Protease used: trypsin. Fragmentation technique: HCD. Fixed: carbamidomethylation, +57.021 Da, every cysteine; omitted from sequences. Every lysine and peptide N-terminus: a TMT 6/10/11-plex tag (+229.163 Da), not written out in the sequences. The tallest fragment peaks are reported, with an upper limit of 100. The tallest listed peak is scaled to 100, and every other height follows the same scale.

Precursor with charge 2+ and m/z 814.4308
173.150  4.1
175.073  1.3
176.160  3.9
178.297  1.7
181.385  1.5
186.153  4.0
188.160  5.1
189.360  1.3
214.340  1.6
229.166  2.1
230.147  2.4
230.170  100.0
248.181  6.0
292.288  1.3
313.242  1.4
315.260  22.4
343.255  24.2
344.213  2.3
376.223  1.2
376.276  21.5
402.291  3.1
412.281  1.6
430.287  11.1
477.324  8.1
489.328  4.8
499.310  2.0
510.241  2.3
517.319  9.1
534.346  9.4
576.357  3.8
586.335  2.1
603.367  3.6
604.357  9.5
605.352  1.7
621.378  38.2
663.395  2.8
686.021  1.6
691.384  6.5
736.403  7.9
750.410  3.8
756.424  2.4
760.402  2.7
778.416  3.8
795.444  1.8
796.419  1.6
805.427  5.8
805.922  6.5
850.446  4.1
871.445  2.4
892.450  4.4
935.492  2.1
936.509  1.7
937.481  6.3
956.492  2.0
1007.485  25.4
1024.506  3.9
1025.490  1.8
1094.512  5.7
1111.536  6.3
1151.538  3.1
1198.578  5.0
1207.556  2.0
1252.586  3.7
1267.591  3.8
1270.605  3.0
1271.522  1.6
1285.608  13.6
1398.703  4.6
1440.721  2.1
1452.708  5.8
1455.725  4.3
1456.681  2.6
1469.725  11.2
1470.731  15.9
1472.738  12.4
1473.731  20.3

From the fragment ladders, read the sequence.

The neutral mass calculated from the precursor m/z 814.4308 and charge 2+ is 1626.847 Da.

Reading the y ions from the C-terminus, with water plus a proton (19.018) as the start:
y1 376.276: +357.258 = K(+229.16)
y2 477.324: +101.048 = T
y3 534.346: +57.022 = G
y4 621.378: +87.032 = S
y5 736.403: +115.025 = D
y6 850.446: +114.043 = N
y7 937.481: +87.035 = S
y8 1024.506: +87.025 = S
y9 1111.536: +87.030 = S
y10 1198.578: +87.042 = S
y11 1285.608: +87.030 = S
Step from the last y ion to MH+: 342.25 = L/I with the terminal +229.16

b ladder from the N-terminus, baseline proton = 1.007:
b1 343.255: +342.248 = L/I with the terminal +229.16
b2 430.287: +87.032 = S
b3 517.319: +87.032 = S
b5 691.384: +174.065 = maybe S + S
b6 778.416: +87.032 = S
b7 892.450: +114.034 = N
b8 1007.485: +115.035 = D
b9 1094.512: +87.027 = S
b10 1151.538: +57.026 = G
b11 1252.586: +101.048 = T
MH+ minus water minus the last b ion: 357.26 = K(+229.16)

Peptide match LSSSSSNDSGTK; calc. mass 1626.847 Da. The ladders do not distinguish L from I.

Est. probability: 99%
Peak annotations:
ion	m/z
internal SS	175.073
intact tag	230.170
a1	315.260
b1	343.255
y1	376.276
a2	402.291
b2	430.287
y2	477.324
a3	489.328
b3-H2O	499.310
b3	517.319
y3	534.346
b4-H2O	586.335
y4-H2O	603.367
y4	621.378
b5	691.384
y5	736.403
b6-H2O	760.402
b6	778.416
parent-H2O++	805.427
parent-NH3++	805.922
y6	850.446
b7	892.450
y7	937.481
b8	1007.485
y8	1024.506
b9	1094.512
y9	1111.536
b10	1151.538
y10	1198.578
b11	1252.586
y11-H2O	1267.591
y11	1285.608